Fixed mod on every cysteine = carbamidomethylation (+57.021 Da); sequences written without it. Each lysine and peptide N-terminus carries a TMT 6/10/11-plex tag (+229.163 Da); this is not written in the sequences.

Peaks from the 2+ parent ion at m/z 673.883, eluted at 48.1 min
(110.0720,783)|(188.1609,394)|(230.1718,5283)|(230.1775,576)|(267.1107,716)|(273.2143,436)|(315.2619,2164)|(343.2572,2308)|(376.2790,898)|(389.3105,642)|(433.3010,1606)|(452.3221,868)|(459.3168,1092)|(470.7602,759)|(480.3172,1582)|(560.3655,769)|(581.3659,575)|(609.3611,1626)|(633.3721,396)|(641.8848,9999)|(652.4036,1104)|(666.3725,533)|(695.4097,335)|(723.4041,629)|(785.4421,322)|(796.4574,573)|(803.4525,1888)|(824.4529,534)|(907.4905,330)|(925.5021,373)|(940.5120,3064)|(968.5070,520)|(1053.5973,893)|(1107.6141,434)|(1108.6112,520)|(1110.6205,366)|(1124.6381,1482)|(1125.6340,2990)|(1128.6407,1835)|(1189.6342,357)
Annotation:
641.8848	precursor-CH4SO++
230.1718	whole tag
940.5120	y6-CH4SO+
343.2572	b1+
315.2619	a1+
803.4525	y5-CH4SO+
609.3611	b3+
480.3172	b2+
459.3168	y2-CH4SO+
376.2790	y1+
452.3221	a2+
110.0720	imm(H)
560.3655	y3-CH4SO+
723.4041	b4+
581.3659	a3+
796.4574	a5+
824.4529	b5+
695.4097	a4+
907.4905	b6-CH4SO+
Possible peptides:
1. IHENTM[Oxidation]K [almost certain, 99%]
Molecular formula: C52[13C]8H101N13[15N]2O17S
Theoretical neutral mass: 1345.7430 Da
Explained intensity: 67%
Taxon: Desulfitobacterium hafniense
Observed mass: 1345.751 Da
Residues whose order the peaks leave open: none

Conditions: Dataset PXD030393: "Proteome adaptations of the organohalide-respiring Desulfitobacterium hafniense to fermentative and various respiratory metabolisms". Organism(s): Desulfitobacterium hafniense DCB-2. Sample details: strain: DCB-2; material: cells; extract: OFF-Gel peptide fraction; fraction: 09. Proteolysis was carried out with trypsin. Acquisition details: instrument Orbitrap Fusion Lumos, fragmentation HCD.